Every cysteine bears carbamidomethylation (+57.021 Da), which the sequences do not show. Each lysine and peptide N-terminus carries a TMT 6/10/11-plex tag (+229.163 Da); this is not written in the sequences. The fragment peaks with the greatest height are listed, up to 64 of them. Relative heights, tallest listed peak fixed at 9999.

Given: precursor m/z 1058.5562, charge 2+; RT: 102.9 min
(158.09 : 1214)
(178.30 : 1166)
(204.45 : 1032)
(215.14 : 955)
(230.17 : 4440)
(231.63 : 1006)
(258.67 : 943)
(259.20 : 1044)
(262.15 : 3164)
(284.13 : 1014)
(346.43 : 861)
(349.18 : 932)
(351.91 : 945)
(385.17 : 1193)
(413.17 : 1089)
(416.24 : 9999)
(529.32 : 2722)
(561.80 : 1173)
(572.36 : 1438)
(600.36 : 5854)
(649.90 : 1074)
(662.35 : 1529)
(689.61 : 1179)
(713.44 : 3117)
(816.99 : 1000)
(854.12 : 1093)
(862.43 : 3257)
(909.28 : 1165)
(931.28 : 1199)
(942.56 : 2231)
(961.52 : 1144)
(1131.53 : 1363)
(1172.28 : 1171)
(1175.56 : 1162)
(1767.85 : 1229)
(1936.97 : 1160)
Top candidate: ADLALIDTPDAESIAESR
P(correct): 90%
Theoretical neutral mass: 2115.0898 Da
Error: +3.8 ppm
Matched intensity: 62%
Bonds covered: 8 of 17
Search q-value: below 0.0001
Organism: Mus musculus
Measured neutral mass: 2115.098 Da
Annotation:
y2: 262.15
y6: 662.35
y8: 862.43
y11: 1175.56
b2: 416.24
b3: 529.32
b4: 600.36
b5: 713.44
y1-NH3: 158.09
a4: 572.36
internal PDA: 284.13
internal TPDA: 385.17
internal PDAE: 413.17
intact tag: 230.17

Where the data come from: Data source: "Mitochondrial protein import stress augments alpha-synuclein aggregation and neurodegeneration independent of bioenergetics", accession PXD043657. The sample analysed here came from Mus musculus. Conditions of this sample: material: spinal cord, Triton X-100 insoluble fraction; extract: 0.5% Triton X-100 insoluble fraction. Proteolysis was carried out with trypsin. Note that the instrument was Orbitrap Fusion Lumos.